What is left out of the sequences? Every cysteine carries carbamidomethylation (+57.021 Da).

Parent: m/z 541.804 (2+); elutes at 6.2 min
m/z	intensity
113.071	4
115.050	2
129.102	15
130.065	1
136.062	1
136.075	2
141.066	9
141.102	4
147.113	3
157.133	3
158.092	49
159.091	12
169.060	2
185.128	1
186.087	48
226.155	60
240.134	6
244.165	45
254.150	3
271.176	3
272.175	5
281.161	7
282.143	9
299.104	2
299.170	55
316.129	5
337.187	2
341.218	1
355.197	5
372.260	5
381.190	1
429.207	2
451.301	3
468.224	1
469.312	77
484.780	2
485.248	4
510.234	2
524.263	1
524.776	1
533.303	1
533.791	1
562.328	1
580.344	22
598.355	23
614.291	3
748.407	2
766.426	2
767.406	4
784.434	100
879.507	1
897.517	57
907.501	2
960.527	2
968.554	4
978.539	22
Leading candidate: NALWEPKPK [99%]
PTMs: none
Formula: C51H79N13O13
Cleavages seen: 8 of 8
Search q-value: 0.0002
Ions assigned:
y1-H2O+ 129.102
y1+ 147.113
int(AL-CO) 157.133
a2+ 158.092
immonium W 159.091
b2-NH3+ 169.060
int(AL) 185.128
b2+ 186.087
y2-H2O+ 226.155
y2+ 244.165
a3+ 271.176
b3-H2O+ 281.161
b3-NH3+ 282.143
b3+ 299.170
int(WE) 316.129
int(EPK-H2O) 337.187
int(EPK) 355.197
y3+ 372.260
y4-H2O+ 451.301
b4-NH3+ 468.224
y4+ 469.312
y8++ 484.780
b4+ 485.248
y5-H2O+ 580.344
y5+ 598.355
b5+ 614.291
y6-H2O+ 766.426
y6-NH3+ 767.406
y6+ 784.434
y7-H2O+ 879.507
y7+ 897.517
y8+ 968.554

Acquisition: The protein sample was treated with trypsin for digestion. MS instrument: Orbitrap Fusion Lumos.